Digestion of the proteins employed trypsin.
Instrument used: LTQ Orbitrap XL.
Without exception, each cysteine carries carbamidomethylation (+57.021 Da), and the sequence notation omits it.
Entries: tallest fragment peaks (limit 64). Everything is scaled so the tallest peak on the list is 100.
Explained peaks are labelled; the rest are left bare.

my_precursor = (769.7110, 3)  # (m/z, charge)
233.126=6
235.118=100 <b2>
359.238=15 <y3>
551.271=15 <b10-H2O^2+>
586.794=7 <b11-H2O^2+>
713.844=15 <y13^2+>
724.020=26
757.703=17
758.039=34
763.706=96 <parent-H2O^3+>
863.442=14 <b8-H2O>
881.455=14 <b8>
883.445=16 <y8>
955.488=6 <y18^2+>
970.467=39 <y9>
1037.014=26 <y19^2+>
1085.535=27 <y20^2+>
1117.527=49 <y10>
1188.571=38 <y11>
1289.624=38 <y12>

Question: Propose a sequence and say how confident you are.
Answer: HPYVGDLVHTAFSGSHQDAIR
Confidence: 0.99

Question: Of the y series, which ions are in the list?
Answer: y3, y8, y9, y10, y11, y12, y13, y18, y19 and y20.

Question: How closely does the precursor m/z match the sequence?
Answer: Using the theoretical m/z of 769.7137, one obtains an error of -3.5 ppm.